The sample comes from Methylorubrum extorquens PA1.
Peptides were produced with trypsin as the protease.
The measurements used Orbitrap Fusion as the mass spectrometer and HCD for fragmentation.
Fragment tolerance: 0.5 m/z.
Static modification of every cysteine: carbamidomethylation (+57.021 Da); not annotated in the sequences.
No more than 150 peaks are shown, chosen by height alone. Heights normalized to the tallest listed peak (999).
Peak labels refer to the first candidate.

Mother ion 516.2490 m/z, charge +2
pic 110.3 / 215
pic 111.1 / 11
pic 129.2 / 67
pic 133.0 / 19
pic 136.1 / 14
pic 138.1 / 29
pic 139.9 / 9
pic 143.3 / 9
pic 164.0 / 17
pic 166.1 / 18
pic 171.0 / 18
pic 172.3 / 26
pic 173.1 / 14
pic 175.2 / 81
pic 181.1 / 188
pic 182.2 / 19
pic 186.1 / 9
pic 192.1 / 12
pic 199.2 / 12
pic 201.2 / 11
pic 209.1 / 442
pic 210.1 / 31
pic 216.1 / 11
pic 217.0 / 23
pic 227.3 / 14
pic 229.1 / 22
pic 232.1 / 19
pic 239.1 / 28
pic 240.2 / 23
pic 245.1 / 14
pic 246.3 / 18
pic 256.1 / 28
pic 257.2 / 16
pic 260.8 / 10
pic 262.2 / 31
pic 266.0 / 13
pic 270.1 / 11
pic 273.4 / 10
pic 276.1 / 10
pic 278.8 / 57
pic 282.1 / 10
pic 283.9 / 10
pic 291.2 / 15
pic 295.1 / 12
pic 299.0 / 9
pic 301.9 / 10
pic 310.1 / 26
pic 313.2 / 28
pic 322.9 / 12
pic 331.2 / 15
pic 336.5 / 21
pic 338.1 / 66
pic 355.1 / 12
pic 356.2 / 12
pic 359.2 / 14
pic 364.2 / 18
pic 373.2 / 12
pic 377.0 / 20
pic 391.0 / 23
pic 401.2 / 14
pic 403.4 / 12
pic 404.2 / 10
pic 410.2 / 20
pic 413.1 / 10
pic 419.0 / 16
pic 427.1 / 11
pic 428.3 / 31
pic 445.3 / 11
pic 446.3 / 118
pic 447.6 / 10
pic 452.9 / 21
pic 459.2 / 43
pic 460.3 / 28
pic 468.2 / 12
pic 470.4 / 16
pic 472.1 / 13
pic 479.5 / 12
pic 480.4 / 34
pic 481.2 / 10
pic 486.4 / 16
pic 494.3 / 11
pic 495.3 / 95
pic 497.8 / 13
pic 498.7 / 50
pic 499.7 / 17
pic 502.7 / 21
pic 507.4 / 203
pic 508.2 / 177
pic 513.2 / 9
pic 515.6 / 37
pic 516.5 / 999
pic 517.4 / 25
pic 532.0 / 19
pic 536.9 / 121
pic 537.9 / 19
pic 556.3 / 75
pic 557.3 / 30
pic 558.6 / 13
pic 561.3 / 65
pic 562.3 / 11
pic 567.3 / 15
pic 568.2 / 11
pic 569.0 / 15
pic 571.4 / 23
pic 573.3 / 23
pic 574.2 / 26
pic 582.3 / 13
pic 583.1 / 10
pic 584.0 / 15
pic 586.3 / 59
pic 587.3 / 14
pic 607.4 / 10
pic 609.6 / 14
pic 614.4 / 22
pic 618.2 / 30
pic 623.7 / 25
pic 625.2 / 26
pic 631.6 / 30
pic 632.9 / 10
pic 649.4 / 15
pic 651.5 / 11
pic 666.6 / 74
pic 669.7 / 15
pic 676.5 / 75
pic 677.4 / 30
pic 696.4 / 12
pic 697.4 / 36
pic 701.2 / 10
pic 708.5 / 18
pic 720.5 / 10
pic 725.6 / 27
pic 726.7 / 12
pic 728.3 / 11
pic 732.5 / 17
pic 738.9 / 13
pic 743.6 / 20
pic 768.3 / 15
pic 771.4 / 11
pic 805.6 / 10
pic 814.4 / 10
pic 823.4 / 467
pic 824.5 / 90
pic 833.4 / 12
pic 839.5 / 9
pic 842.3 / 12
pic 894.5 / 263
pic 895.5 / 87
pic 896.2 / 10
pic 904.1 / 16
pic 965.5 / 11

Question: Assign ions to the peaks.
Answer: 175.2 [y1] | 181.1 [a2] | 209.1 [b2] | 246.3 [y2] | 338.1 [b3-H2O] | 356.2 [b3] | 359.2 [y3] | 446.3 [y4] | 507.4 [p-H2O^2] | 561.3 [y5] | 562.3 [y5+i] | 586.3 [b5] | 587.3 [b5+i] | 676.5 [y6] | 677.4 [y6+i] | 823.4 [y7] | 824.5 [y7+i] | 839.5 [b8-H2O] | 894.5 [y8] | 895.5 [y8+i]

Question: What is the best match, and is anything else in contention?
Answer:
1) HAFDDSLAR: 99%